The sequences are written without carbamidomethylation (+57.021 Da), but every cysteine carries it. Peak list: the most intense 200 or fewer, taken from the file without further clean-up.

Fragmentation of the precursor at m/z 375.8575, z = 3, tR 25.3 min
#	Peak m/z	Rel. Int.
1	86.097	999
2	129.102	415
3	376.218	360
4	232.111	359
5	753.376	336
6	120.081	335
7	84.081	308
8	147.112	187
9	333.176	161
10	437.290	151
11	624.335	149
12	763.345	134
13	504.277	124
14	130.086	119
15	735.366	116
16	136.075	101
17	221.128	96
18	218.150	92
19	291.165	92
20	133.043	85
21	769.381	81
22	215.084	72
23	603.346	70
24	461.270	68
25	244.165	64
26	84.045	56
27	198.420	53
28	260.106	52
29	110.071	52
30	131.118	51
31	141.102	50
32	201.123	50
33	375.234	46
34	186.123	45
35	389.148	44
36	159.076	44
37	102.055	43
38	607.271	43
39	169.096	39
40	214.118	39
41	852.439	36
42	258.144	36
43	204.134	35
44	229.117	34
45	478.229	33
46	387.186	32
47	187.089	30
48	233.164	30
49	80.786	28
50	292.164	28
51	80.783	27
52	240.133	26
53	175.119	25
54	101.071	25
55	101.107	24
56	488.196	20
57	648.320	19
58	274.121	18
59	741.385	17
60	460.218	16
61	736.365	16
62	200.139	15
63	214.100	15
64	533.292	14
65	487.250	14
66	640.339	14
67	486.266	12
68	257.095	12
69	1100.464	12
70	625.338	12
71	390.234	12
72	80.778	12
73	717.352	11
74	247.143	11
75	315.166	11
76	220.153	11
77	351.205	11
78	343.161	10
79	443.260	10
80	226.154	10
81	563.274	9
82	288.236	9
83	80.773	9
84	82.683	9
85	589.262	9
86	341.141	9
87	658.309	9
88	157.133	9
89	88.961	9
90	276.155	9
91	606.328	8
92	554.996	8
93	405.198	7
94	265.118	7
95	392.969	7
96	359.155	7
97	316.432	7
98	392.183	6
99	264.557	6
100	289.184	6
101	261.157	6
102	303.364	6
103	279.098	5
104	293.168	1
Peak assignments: [(147.112, "y_1 +K"), (276.155, "y_2 +E"), (333.176, "y_3 +G"), (461.270, "y_4 +K"), (624.335, "y_5 +Y"), (753.376, "y_6 +E"), (852.439, "y_7 +V"), (274.121, "b_2 +IC"), (129.102, "y_1-H2O"), (130.086, "y_1-NH3"), (258.144, "y_2-H2O"), (315.166, "y_3-H2O"), (443.260, "y_4-H2O"), (606.328, "y_5-H2O"), (735.366, "y_6-H2O"), (389.148, "internal CVE"), (392.183, "internal VEY"), (478.229, "internal EYKG"), (84.045, "imm E-H2O"), (84.081, "imm K-NH3"), (86.097, "imm L/I"), (101.107, "imm K"), (102.055, "imm E"), (133.043, "imm C(cam)"), (136.075, "imm Y"), (625.338, "y_5 iso1"), (736.365, "y_6-H2O iso1")]
Matches: {"ICVEYKGEK": "confident"}
Chemical formula: C49H80N12O16S; Monoisotopic mass: 1124.5536 Da; Precursor error: -2.6 ppm; Matched intensity: 50%; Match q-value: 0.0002; Measured neutral mass: 1124.551 Da
Another precursor seems to contribute: TFIDDKEEK, 3+, precursor 375.52. Ions: y_3 405.198, y_4 533.292, y_5 648.320, y_6 763.345

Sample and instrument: Organism(s): Schistosoma mansoni. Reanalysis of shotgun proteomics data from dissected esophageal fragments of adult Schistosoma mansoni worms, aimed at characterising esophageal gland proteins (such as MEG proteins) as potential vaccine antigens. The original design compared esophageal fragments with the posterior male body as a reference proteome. Recorded for this sample: material: esophageal fragment of adult worm; time: adult, 45 days after mouse infection. The digestion used trypsin. Acquisition was done on Q Exactive HF.